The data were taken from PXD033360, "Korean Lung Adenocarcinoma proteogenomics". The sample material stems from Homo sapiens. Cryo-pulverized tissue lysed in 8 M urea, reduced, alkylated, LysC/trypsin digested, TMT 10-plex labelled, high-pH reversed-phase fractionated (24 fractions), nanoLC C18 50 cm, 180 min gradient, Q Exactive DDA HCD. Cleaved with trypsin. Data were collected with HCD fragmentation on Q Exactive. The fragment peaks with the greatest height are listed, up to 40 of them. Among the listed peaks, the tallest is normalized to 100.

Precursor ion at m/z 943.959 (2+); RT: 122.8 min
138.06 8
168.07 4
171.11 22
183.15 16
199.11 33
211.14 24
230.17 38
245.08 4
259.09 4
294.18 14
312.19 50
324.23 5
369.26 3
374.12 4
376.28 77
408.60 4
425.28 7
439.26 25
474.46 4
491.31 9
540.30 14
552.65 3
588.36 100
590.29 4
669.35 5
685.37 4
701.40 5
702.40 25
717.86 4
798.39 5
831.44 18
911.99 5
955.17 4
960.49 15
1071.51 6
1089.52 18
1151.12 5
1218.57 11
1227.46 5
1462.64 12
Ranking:
- TPLLDEEEEENPDK[TMT6plex], probability 99%
Modified residues: a TMT 6/10/11-plex tag on K14 | Chemical formula: C77[13C]4H128N17[15N]O33 | Share of listed intensity explained: 91% | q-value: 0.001 | Protein match: Plasma membrane calcium-transporting ATPase 4 (ATP2B4, P23634) | Position in protein: 1181-1194 | Precursor neutral mass: 1885.903 Da | Order not shown by the fragments: T1-P2
Fragment ions:
171.11  a2
183.15  int PL-CO
199.11  b2
211.14  int PL
230.17  whole tag
245.08  int DE
259.09  int EE
294.18  b3-H2O
312.19  b3
324.23  int PLL
374.12  int DEE
376.28  y1
425.28  b4
439.26  int PLLD
491.31  y2
540.30  b5
588.36  y3
669.35  b6
685.37  y4-NH3
702.40  y4
798.39  b7
831.44  y5
960.49  y6
1071.51  y7-H2O
1089.52  y7
1218.57  y8
1462.64  y10